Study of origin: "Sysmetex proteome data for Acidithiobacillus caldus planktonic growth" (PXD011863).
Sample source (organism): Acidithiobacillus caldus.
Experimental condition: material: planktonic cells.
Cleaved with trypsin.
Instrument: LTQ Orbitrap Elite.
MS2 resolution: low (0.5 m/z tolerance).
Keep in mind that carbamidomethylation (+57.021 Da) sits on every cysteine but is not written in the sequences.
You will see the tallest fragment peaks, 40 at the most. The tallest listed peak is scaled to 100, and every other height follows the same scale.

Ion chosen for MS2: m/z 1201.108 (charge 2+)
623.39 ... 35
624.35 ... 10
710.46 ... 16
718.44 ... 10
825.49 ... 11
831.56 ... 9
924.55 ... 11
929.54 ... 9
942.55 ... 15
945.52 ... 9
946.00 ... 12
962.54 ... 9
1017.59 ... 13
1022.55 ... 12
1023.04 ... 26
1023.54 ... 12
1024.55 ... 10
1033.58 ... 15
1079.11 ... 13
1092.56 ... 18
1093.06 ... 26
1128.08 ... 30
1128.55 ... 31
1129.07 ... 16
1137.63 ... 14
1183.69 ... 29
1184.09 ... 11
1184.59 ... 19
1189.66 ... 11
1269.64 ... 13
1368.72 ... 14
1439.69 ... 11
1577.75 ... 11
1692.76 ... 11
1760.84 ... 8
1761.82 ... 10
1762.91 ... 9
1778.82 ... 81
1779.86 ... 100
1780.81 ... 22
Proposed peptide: IMLHQPSGGYQGVAHDIEIHAK
Probability: 0.99
Modifications: none
Formula: C106H165N31O31S
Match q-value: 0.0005
Protein match: ATP-dependent Clp protease proteolytic subunit (clpP, A0A1E7YVN8)
Protein's organism: Acidithiobacillus caldus
Measured neutral mass: 2400.201 Da
Peaks accounted for: {"y6": 710.46, "y7": 825.49, "y8": 962.54, "y9": 1033.58, "y11": 1189.66, "y17": 1778.82, "y19 2+": 1022.55, "y20 2+": 1079.11, "b5": 623.39, "b12": 1269.64, "b13": 1368.72, "b14": 1439.69, "b20 2+": 1092.56, "b21 2+": 1128.55, "y8-NH3": 945.52, "y15-NH3": 1577.75, "y17-H2O": 1760.84, "y17-NH3": 1761.82, "b5 iso1": 624.35, "y17-NH3 iso1": 1762.91, "y17 iso1": 1779.86}